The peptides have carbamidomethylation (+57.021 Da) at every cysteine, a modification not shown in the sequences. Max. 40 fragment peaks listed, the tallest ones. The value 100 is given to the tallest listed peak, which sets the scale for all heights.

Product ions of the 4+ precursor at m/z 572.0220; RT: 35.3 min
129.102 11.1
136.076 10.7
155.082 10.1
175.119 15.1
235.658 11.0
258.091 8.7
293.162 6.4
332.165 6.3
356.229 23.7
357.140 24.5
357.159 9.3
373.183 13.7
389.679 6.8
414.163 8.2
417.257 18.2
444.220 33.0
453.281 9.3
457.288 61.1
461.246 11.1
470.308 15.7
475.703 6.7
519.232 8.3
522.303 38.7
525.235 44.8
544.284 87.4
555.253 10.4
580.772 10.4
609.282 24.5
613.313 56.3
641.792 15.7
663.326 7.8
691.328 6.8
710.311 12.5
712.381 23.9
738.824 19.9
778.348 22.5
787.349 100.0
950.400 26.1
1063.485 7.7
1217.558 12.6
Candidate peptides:
1. KAGVPCVPGSDGPLGDDMDKNR (99%)
Modified residues: only the fixed ones
Elemental formula: C93H153N29O34S2
Calculated monoisotopic mass: 2284.0576 Da
Share of listed intensity explained: 60%
Cleavages seen: 14 of 21
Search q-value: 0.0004
Protein's organism: Escherichia coli
Measured neutral mass: 2284.059 Da
Residues the ladder does not order: K1-V4, S10-D11, G15-D16, M18-D19, K20-N21
Fragment assignments:
155.082: int(PG)
175.119: y1
258.091: int(PC)
332.165: y5(2+)
356.229: b4
357.140: int(PGSD)
357.159: int(VPC)
389.679: y6(2+)
414.163: int(PGSDG)
417.257: y3
453.281: b5
475.703: y8(2+)
525.235: y15(3+)
580.772: y10(2+)
609.282: y11(2+)
613.313: b6
663.326: y5
710.311: y13(2+)
712.381: b7
738.824: y14(2+)
778.348: y6
787.349: y15(2+)
950.400: y8
1063.485: y9
1217.558: y11

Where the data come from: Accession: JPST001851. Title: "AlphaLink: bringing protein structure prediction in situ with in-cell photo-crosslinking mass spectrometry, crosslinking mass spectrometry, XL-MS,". Derived from Escherichia coli. Sample conditions: run type: fraction series; strain: K12; material: cells; treatment: photo-leucine labelling and in-cell UV crosslinking; dose: 0.75 mM photo-leucine; time: 22 h growth; medium: M9 minimal medium with 0.2% glucose; extract: membrane fraction, crosslinked peptides enriched by SCX and SEC; fraction: SCX20_SEC10. Enzyme: trypsin. Tandem mass spectra were obtained on Orbitrap Fusion Lumos.